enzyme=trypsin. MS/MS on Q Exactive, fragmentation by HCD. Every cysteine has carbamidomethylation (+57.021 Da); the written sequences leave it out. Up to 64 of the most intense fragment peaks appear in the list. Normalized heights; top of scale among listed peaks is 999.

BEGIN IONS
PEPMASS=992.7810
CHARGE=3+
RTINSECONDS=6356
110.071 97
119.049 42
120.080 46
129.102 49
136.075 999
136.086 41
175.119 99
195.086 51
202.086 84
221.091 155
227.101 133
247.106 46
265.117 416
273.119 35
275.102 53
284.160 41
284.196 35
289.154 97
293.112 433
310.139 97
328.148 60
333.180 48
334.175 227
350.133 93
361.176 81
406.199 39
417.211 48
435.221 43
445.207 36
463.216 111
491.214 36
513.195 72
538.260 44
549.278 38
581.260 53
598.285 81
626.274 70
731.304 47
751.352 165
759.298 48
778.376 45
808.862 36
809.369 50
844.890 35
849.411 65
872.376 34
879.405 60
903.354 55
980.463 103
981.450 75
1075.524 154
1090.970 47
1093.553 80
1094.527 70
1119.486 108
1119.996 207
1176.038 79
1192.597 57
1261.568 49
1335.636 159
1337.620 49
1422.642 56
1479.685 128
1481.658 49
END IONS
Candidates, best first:
1. YEYGLLGGSAYDAHGSPYPEATQTLCR (0.99)
Elemental formula: C131H190N34O44S | Theoretical neutral mass: 2975.3396 Da | Mass error: -6.2 ppm | Bond coverage: 14 of 26 | Neutral mass: 2975.321 Da | Residues whose order the peaks leave open: Y1-E2, Y3-G4, G8-A13, P17-Y18, P19-E20, T22-Q23, T24-C26
Assigned peaks: [(175.119, "y1"), (549.278, "y4"), (778.376, "y6"), (849.411, "y7"), (1075.524, "y9"), (538.260, "y9++"), (1335.636, "y11"), (1422.642, "y12"), (1479.685, "y13"), (808.862, "y14++"), (1090.970, "y20++"), (1119.486, "y21++"), (1176.038, "y22++"), (293.112, "b2"), (513.195, "b4"), (626.274, "b5"), (275.102, "b2-H2O"), (265.117, "a2"), (598.285, "a5"), (195.086, "internal-HG"), (221.091, "internal-YG"), (227.101, "internal-PE"), (273.119, "internal-GGSA"), (284.196, "internal-GLL"), (334.175, "internal-YGL"), (350.133, "internal-EYG"), (445.207, "internal-SPYP"), (463.216, "internal-EYGL"), (110.071, "imm. H"), (136.075, "imm. Y"), (809.369, "y14++ isotope"), (1119.996, "y21++ isotope")]